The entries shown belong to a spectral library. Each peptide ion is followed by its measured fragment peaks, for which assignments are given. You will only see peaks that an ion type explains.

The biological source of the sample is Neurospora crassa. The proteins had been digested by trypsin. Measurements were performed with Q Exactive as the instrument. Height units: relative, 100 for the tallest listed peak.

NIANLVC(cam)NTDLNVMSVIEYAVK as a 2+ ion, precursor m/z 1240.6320
147.113/19.4 y1
186.088/40.7 AN internal
200.140/98.1 a2
228.135/100.0 b2
235.108/6.7 YA internal
243.135/6.0 IE internal
246.182/15.2 y2
281.161/6.1 b3-H2O
282.144/12.5 b3-NH3
299.172/74.9 b3
317.219/15.6 y3
327.203/19.6 NLV internal
396.190/20.7 b4-NH3
398.241/10.7 ANLV internal
413.215/45.5 b4
480.285/27.2 y4
509.273/29.2 b5-NH3
526.299/51.5 b5
591.312/13.9 y5-H2O
608.339/13.0 b6-NH3
609.327/22.0 y5
625.367/10.3 b6
722.410/27.3 y6
1039.542/15.7 y9
Assignment confidence: secure

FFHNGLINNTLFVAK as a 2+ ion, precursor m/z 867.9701
110.072/100.0 imm H
120.081/69.0 imm F
129.103/34.3 y1-H2O
130.087/18.5 y1-NH3
147.113/29.2 y1
200.140/11.8 y2-H2O
218.151/42.3 y2
229.094/6.0 NN internal
252.110/21.6 HN internal
267.149/9.4 a2
317.220/17.2 y3
414.193/18.2 b3-H2O
422.215/7.7 HNGL internal
432.204/37.3 b3
464.289/18.5 y4
570.785/8.9 b10-H2O²⁺
571.279/7.9 b10-NH3²⁺
577.368/6.0 y5
603.270/7.0 b5
688.358/8.6 a6
716.353/13.1 b6
829.439/10.2 b7
906.502/6.1 y8
943.479/7.4 b8
1019.585/6.3 y9
Assignment confidence: secure

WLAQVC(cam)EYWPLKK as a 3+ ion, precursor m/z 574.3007
101.072/15.9 imm Q
129.103/56.0 y1-H2O
130.087/12.1 y1-NH3
133.044/12.5 imm C(cam)
136.076/100.0 imm Y
147.113/16.3 y1
159.092/88.5 imm W
272.176/34.8 a2
275.209/17.2 y2
300.172/13.1 b2
339.239/17.2 PLK internal
482.238/7.3 b4-NH3
485.346/47.0 y4
671.427/12.1 y5
834.482/9.2 y6
1123.556/14.6 y8
Assignment confidence: secure

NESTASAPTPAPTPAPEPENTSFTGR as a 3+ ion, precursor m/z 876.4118
141.103/24.8 AP-CO internal
169.097/30.1 AP internal
171.113/18.6 PT-CO internal
175.120/8.6 y1
181.097/14.5 PT-H2O internal
199.108/72.7 PT internal
216.098/10.7 a2
226.083/13.5 b2-H2O
227.103/51.5 PE internal
244.093/35.0 b2
270.145/8.8 APT internal
331.125/7.8 b3
367.199/44.9 APTP internal
414.163/11.4 b4-H2O
485.198/8.7 b5-H2O
496.232/11.2 y9-NH3²⁺
504.742/54.2 y9²⁺
565.299/9.4 PTPAPT internal
567.291/15.7 y5
617.789/29.5 y11²⁺
644.257/7.4 b7-NH3
661.278/8.4 b7
668.332/10.2 y6
701.836/15.7 y13²⁺
782.379/27.4 y7
911.421/9.5 y8
1008.477/100.0 y9
1234.572/68.8 y11
1402.660/28.1 y13
Assignment confidence: secure

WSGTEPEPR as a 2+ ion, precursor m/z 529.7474
102.056/22.9 imm E
112.087/16.8 imm R-NH3
158.093/17.8 y1-NH3
159.092/90.9 imm W
175.120/100.0 y1
255.145/22.4 y2-NH3
272.172/88.1 y2
498.269/56.3 y4
785.380/34.7 y7
872.413/46.0 y8
Assignment confidence: secure